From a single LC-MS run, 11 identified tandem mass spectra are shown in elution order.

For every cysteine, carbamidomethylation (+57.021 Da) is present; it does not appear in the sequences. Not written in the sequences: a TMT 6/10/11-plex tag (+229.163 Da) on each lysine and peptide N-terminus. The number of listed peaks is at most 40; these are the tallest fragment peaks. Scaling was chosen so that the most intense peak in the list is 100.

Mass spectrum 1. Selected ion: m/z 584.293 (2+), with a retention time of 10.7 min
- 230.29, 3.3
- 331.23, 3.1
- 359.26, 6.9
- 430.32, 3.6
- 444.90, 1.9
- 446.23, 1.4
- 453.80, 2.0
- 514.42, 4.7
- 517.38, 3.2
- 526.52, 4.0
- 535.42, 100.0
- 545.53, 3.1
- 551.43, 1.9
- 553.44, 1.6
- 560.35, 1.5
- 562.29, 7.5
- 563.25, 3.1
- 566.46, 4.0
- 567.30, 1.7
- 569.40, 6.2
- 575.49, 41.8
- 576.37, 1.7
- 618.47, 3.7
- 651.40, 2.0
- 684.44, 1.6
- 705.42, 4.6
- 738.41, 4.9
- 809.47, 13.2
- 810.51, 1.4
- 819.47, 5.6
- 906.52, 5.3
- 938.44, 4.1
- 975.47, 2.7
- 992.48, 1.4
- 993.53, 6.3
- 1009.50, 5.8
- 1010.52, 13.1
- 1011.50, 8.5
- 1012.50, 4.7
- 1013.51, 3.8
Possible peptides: {"EASTSNSSR": 0.99}
Mods: only the fixed ones
Explained intensity: 34%
Bond coverage: 8 of 8
Order taken from the database: none
Fragment assignments: p-H2O²⁺ 575.49, y(8) 809.47, b(1) 359.26, b(8) 993.53, b(6) 819.47, b(7) 906.52, y(7) 738.41, b(5) 705.42, b(4) 618.47, b(2) 430.32, b(3) 517.38, b(8)-H2O 975.47, y(8) M+1 810.51

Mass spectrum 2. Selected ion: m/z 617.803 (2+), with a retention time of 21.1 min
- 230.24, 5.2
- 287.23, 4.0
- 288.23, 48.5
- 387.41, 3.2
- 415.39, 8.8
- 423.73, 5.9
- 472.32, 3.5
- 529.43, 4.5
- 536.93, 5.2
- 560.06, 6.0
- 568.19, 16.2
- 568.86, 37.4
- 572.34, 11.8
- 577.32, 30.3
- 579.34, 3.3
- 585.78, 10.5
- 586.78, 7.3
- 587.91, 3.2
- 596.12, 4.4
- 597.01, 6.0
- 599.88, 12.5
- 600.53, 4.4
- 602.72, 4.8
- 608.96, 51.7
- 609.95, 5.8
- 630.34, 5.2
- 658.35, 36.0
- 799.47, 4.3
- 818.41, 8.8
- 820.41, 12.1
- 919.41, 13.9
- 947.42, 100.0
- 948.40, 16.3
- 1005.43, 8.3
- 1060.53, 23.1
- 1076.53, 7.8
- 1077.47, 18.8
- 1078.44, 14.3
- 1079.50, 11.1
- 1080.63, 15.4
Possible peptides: {"GQGGECEIR": 0.99}
Mods: only the fixed ones
Explained intensity: 59%
Bond coverage: 8 of 8
Order taken from the database: none
Fragment assignments: b(7) 947.42, p-H2O²⁺ 608.96, y(2) 288.23, b(5) 658.35, y(4) 577.32, b(8) 1060.53, a(7) 919.41, y(7) 820.41, b(6) 818.41, b(2) 415.39, a(5) 630.34, b(4) 529.43, b(1) 287.23, b(3) 472.32, a(2) 387.41

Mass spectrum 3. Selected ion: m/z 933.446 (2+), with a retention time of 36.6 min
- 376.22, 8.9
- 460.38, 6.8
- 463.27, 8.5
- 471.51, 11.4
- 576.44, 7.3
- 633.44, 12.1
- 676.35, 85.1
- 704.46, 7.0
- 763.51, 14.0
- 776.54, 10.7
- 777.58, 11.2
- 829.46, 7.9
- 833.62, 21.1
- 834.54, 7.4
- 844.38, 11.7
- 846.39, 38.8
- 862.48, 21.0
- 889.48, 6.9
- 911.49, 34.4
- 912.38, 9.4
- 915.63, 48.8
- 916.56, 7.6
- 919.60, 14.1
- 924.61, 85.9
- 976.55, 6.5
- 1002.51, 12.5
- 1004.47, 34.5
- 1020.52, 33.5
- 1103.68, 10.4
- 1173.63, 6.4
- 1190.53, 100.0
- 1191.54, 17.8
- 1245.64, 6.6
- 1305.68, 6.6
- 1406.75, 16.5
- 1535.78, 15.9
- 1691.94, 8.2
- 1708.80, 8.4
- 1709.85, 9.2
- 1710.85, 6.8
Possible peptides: {"TETDSVGTPQSNGGMR": 0.99}
Mods: only the fixed ones
Explained intensity: 69%
Bond coverage: 10 of 15
Order taken from the database: P9-Q10, S11-M15
Fragment assignments: y(12) 1190.53, p-H2O²⁺ 924.61, b(4) 676.35, y(8) 846.39, y(10) 1004.47, b(8) 1020.52, b(6) 862.48, y(12) M+1 1191.54, y(14) 1406.75, y(15) 1535.78, b(7) 919.60, b(5) 763.51, b(8)-H2O 1002.51, b(6)-H2O 844.38, y(11) 1103.68, b(15) 1691.94, y(8)-NH3 829.46, b(2) 460.38, y(13) 1305.68, b(10) 1245.64, y(12)-NH3 1173.63

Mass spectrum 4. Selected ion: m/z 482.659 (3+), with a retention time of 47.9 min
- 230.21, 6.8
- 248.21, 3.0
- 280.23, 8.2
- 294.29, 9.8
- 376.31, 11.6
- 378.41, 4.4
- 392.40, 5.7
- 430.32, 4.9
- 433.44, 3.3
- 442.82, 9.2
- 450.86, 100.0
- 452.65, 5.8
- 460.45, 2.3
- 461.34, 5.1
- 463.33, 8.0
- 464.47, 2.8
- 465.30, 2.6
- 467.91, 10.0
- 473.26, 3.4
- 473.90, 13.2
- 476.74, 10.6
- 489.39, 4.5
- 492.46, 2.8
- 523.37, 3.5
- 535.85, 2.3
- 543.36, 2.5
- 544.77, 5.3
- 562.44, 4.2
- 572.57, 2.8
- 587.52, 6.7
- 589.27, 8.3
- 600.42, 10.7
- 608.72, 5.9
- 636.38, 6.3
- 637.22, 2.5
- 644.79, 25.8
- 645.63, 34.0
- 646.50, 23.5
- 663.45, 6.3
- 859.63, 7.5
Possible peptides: {"KPVTVSK": 0.99}
Mods: only the fixed ones
Explained intensity: 23%
Bond coverage: 5 of 6
Order taken from the database: P2-V3
Fragment assignments: y(1) 376.31, p-H2O³⁺ 476.74, b(1)²⁺ 294.29, b(4)²⁺ 442.82, y(2) 463.33, y(6) 859.63, b(1) 587.52, y(4) 663.45, b(3)²⁺ 392.40, y(6)²⁺ 430.32, y(3) 562.44, y(2) M+1 464.47, b(5)²⁺ 492.46, b(6)²⁺ 535.85

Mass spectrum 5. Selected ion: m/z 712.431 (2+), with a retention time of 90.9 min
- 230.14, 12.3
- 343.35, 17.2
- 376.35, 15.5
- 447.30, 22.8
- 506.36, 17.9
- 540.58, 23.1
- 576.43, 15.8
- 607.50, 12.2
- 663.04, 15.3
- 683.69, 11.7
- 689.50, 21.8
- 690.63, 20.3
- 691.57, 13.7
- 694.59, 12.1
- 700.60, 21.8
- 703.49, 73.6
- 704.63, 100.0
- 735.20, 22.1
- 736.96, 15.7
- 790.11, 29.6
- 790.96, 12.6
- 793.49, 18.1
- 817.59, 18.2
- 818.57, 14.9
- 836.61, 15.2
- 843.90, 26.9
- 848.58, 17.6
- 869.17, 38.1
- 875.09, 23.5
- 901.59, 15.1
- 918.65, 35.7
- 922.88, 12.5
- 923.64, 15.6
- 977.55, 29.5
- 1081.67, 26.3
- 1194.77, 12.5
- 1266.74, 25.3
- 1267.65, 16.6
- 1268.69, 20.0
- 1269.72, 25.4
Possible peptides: {"LYTQLEAK": 0.99}
Mods: only the fixed ones
Explained intensity: 37%
Bond coverage: 7 of 7
Order taken from the database: none
Fragment assignments: p-H2O²⁺ 703.49, y(6) 918.65, b(6) 977.55, y(7) 1081.67, y(2) 447.30, y(4) 689.50, y(5) 817.59, b(2) 506.36, b(5) 848.58, b(1) 343.35, y(3) 576.43, y(1) 376.35, y(6)-NH3 901.59, b(3) 607.50

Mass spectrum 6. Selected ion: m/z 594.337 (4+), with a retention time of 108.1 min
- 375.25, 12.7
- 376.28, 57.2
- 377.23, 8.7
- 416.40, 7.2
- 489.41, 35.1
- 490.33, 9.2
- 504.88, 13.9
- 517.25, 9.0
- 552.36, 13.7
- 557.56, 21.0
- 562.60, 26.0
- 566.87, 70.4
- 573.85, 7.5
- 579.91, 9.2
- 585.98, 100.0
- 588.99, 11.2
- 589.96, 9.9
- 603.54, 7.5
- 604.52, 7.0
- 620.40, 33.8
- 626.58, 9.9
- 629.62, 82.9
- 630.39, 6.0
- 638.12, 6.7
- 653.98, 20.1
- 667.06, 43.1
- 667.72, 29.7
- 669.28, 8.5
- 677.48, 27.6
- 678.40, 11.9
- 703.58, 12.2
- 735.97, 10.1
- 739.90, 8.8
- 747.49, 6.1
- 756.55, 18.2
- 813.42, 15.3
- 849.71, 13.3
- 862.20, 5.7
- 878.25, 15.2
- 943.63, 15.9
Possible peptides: {"GEVHNKPSGFWGMIK": 0.99}
Mods: only the fixed ones
Explained intensity: 74%
Bond coverage: 8 of 14
Order taken from the database: G1-E2, V3-H4, N5-K6, P7-F10
Fragment assignments: b(12)³⁺ 585.98, b(13)³⁺ 629.62, b(11)³⁺ 566.87, y(1) 376.28, b(14)³⁺ 667.06, y(2) 489.41, y(3) 620.40, y(4) 677.48, b(6)²⁺ 562.60, b(10)²⁺ 756.55, b(13)²⁺ 943.63, b(12)²⁺ 878.25, b(10)³⁺ 504.88, b(11)²⁺ 849.71, y(4) M+1 678.40, y(9)²⁺ 626.58, y(2) M+1 490.33, y(1) M+1 377.23, y(3)-NH3 603.54, b(2) 416.40, b(10)-H2O²⁺ 747.49, y(11)²⁺ 862.20

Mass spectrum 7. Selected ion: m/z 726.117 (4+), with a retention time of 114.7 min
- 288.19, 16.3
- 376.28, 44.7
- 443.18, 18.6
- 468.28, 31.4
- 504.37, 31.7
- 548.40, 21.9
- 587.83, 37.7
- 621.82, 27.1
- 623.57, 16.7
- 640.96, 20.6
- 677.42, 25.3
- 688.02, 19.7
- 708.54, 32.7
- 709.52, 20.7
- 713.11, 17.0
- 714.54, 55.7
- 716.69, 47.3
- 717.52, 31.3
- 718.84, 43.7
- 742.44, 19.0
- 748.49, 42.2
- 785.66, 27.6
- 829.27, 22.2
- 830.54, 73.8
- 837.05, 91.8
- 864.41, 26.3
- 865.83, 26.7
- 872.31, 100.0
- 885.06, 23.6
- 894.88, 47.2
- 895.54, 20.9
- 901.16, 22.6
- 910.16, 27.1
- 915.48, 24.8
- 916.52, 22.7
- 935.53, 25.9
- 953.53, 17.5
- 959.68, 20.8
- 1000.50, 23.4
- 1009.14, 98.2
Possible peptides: {"EEITKDAEGLDEIDHAEMELR": 0.99}
Mods: only the fixed ones
Explained intensity: 56%
Bond coverage: 13 of 20
Order taken from the database: E1-D6, L10-D11, M18-E19
Fragment assignments: b(19)³⁺ 872.31, b(14)²⁺ 1009.14, b(11)²⁺ 830.54, b(9)²⁺ 716.69, b(12)²⁺ 894.88, b(15)³⁺ 718.84, y(6) 748.49, b(6)²⁺ 587.83, b(17)³⁺ 785.66, b(20)³⁺ 910.16, y(10)²⁺ 621.82, y(15)²⁺ 864.41, y(5) 677.42, y(8) 1000.50, y(14)²⁺ or b(18)³⁺ 829.27, y(4) 548.40, b(8)²⁺ 688.02, y(7)²⁺ 443.18, b(7)²⁺ 623.57, y(2) 288.19

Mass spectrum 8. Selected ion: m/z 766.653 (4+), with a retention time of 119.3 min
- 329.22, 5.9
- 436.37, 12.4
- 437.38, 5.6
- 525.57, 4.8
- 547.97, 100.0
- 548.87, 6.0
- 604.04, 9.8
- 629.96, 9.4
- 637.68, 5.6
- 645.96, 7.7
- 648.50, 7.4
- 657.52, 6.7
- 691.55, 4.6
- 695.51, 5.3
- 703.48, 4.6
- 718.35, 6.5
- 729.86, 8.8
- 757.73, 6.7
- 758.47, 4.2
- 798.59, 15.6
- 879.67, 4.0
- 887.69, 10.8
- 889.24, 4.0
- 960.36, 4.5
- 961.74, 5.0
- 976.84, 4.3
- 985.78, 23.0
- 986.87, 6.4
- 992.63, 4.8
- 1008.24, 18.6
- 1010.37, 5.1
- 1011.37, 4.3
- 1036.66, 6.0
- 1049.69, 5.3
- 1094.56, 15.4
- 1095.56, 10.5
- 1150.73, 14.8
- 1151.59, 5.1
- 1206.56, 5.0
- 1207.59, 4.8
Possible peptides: {"VPPLQPMGPTCPTPAPVPPPEAPSPFR": 0.90}
Mods: only the fixed ones
Explained intensity: 58%
Bond coverage: 7 of 26
Order taken from the database: P2-Q5, P6-M7, P9-T13, P14-A15, P16-V17, P18-R27
Fragment assignments: y(10)²⁺ 547.97, b(17)²⁺ 985.78, y(19)²⁺ 1008.24, y(10) 1094.56, y(22)²⁺ 1150.73, b(15)²⁺ 887.69, y(10) M+1 1095.56, y(14)²⁺ 729.86, y(12)²⁺ 645.96, y(20)²⁺ 1036.66, b(1) 329.22, b(8) 1049.69, b(7) 992.63

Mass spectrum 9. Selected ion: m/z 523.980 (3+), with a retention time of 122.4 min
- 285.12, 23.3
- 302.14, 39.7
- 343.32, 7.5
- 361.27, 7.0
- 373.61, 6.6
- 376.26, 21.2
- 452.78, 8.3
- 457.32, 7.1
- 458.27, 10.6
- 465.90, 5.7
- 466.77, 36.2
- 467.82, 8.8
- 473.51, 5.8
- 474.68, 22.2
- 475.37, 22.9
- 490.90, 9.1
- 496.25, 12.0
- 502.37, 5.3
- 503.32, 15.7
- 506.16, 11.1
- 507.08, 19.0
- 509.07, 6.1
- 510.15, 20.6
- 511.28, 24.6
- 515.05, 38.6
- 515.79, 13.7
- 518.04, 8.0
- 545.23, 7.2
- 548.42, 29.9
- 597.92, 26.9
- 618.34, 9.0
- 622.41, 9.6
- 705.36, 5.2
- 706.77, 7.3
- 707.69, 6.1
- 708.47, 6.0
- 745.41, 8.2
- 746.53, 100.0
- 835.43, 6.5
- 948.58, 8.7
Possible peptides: {"IAYEEIFVK": 0.90}
Mods: only the fixed ones
Explained intensity: 29%
Bond coverage: 5 of 8
Order taken from the database: A2-E5
Fragment assignments: b(7)²⁺ 548.42, b(8)²⁺ 597.92, y(2) 475.37, b(6)²⁺ 474.68, y(1) 376.26, y(2)-NH3 458.27, y(3) 622.41, b(6) 948.58, p-H2O³⁺ 518.04, b(1) 343.32, y(2)-H2O 457.32, b(5) 835.43, b(6)-H2O²⁺ 465.90

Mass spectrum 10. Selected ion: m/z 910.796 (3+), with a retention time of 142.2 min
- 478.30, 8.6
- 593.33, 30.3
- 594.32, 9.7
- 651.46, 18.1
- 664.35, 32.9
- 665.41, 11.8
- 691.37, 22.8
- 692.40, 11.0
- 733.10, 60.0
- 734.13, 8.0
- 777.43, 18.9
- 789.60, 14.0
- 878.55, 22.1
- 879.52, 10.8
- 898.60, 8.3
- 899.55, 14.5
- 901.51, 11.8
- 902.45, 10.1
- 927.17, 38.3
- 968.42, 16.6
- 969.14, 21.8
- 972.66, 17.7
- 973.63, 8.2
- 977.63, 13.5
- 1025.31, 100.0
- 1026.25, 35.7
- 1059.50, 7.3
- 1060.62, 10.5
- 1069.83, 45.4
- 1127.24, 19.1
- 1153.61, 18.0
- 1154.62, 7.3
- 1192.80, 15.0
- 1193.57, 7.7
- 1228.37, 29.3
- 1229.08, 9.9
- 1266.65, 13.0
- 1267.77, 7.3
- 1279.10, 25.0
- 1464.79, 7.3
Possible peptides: {"QFGEPLASNQYLQFTLADMATR": 0.99}
Mods: only the fixed ones
Explained intensity: 83%
Bond coverage: 15 of 21
Order taken from the database: Q1-E4, P5-L6, N9-Q10, Q13-F14
Fragment assignments: b(16)-H2O²⁺ 1025.31, b(11)²⁺ 733.10, b(17)²⁺ 1069.83, b(14)²⁺ 927.17, y(6) 664.35, y(5) 593.33, b(20)²⁺ 1228.37, b(21)²⁺ 1279.10, b(4) 691.37, y(8) 878.55, b(18)²⁺ 1127.24, y(7) 777.43, b(10)²⁺ 651.46, y(10) 1153.61, b(7) 972.66, b(19)²⁺ 1192.80, b(12)²⁺ 789.60, b(15)²⁺ 977.63, y(11) 1266.65, y(6) M+1 665.41, b(6) 901.51, b(4) M+1 692.40, y(8) M+1 879.52, b(17)-H2O²⁺ 1060.62, y(5) M+1 594.32, y(4) 478.30, b(7) M+1 973.63, y(11) M+1 1267.77, b(8) 1059.50, y(10) M+1 1154.62, b(11) 1464.79

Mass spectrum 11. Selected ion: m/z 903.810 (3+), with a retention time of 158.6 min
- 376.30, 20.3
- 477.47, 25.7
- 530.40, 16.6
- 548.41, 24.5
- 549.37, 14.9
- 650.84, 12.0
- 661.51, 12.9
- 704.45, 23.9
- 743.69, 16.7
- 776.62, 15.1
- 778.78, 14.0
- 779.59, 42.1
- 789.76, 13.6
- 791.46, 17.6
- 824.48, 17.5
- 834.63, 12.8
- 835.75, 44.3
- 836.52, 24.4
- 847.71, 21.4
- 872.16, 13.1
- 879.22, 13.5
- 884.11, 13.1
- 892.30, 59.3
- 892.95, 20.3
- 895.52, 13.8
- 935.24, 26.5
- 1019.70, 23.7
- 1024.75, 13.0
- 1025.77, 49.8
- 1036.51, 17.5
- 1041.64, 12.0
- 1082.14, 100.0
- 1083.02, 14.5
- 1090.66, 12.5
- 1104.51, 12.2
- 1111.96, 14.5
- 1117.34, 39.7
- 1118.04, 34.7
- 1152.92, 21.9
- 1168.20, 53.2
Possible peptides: {"GTSTYDGFGLAWAISEYIATK": 0.90}
Mods: only the fixed ones
Explained intensity: 29%
Bond coverage: 10 of 20
Order taken from the database: G1-S3, T4-W12
Fragment assignments: b(14)²⁺ 835.75, b(19)²⁺ 1117.34, y(18)²⁺ 1118.04, y(2) or y(6)²⁺ 477.47, y(3) 548.41, y(1) 376.30, y(5) 824.48, b(12)²⁺ 743.69, y(3)-H2O 530.40, b(13)²⁺ 778.78, b(15)²⁺ 879.22, y(4) 661.51

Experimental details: The sample was taken from Homo sapiens. Protease: trypsin. These are CID spectra acquired on Orbitrap Fusion Lumos. Low-resolution MS/MS; allow 0.5 m/z on fragment masses.